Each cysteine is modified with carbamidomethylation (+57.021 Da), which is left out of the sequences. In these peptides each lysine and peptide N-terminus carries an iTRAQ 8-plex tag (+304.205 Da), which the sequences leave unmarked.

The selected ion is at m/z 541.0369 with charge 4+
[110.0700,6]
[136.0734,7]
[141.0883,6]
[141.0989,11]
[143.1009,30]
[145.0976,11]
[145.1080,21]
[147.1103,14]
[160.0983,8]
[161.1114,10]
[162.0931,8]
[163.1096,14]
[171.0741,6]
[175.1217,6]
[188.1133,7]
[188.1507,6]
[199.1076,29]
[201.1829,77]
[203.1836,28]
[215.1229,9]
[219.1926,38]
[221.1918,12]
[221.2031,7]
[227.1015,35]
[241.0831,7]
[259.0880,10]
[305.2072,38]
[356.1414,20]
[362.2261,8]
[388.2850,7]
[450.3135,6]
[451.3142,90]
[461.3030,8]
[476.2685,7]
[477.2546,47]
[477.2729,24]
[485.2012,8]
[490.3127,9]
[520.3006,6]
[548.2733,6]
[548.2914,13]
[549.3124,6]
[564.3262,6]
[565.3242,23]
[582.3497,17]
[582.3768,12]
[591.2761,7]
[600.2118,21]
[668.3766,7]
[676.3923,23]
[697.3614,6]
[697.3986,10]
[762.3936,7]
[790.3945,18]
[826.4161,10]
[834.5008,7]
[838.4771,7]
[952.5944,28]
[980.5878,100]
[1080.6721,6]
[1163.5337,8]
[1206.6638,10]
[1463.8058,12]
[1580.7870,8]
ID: GDAKPEEEDMK
Conf.: 99%
Chemical formula: C71[13C]21H153N22[15N]3O31S | Mass error: -14.6 ppm | Share of listed intensity explained: 44% | Neutral mass: 2160.118 Da | Residues whose order the peaks leave open: P5-E6
Explained peaks:
- 980.5878: b4
- 451.3142: y1
- 477.2546: b2
- 305.2072: intact tag
- 952.5944: a4
- 565.3242: y2-NH3
- 600.2118: int PEEED
- 356.1414: int PEE
- 790.3945: b9++
- 582.3497: y2
- 548.2914: b3
- 1206.6638: b6
- 826.4161: y4
- 362.2261: b1
- 1163.5337: y7-H2O
- 591.2761: y7++
- 668.3766: b7++
- 697.3614: y3
- 520.3006: a3

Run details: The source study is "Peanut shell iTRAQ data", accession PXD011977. organism=Arachis hypogaea. Sample details: run type: fraction series; material: shell; extract: high-pH reversed-phase peptide fraction; itraq channels: mixed treatment conditions. Digested with trypsin. Instrument used: TripleTOF 5600.